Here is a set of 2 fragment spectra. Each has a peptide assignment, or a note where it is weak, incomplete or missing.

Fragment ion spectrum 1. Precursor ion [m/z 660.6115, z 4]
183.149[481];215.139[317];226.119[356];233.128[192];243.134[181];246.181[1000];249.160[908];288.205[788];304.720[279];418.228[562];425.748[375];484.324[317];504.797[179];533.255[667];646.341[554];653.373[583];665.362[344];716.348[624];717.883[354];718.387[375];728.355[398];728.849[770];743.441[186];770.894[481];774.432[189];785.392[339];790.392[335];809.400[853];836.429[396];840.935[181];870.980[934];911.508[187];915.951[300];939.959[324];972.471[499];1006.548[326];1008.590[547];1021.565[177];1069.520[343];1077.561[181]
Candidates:
1) IQSGELSAIPHQLIMDKIYDVLR, toss-up
Peak labels:
183.149[481] none;215.139[317] none;226.119[356] none;233.128[192] none;243.134[181] none;246.181[1000] none;249.160[908] none;288.205[788] y2;304.720[279] none;418.228[562] none;425.748[375] none;484.324[317] none;504.797[179] none;533.255[667] none;646.341[554] none;653.373[583] none;665.362[344] y5;716.348[624] none;717.883[354] none;718.387[375] none;728.355[398] none;728.849[770] none;743.441[186] none;770.894[481] none;774.432[189] none;785.392[339] none;790.392[335] none;809.400[853] none;836.429[396] none;840.935[181] none;870.980[934] y14++;911.508[187] none;915.951[300] none;939.959[324] none;972.471[499] none;1006.548[326] y17++;1008.590[547] none;1021.565[177] y8;1069.520[343] none;1077.561[181] none

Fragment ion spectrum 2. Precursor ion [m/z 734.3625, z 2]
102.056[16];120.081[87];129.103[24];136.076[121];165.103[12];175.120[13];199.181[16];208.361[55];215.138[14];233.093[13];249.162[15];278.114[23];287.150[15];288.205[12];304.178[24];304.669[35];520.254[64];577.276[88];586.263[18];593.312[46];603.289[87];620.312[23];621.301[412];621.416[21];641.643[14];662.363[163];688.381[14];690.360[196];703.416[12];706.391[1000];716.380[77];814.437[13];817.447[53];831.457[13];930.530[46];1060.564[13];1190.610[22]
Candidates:
1) YNMELTLEEAVR, likely
Peak labels:
102.056[16] imm(E);120.081[87] none;129.103[24] none;136.076[121] imm(Y);165.103[12] none;175.120[13] y1;199.181[16] none;208.361[55] none;215.138[14] none;233.093[13] none;249.162[15] none;278.114[23] b2;287.150[15] none;288.205[12] none;304.178[24] none;304.669[35] none;520.254[64] none;577.276[88] none;586.263[18] none;593.312[46] none;603.289[87] none;620.312[23] none;621.301[412] none;621.416[21] none;641.643[14] none;662.363[163] none;688.381[14] none;690.360[196] none;703.416[12] none;706.391[1000] none;716.380[77] none;814.437[13] none;817.447[53] y7;831.457[13] none;930.530[46] y8;1060.564[13] none;1190.610[22] y10

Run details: Digested with trypsin. Instrument and fragmentation method: Q Exactive, HCD.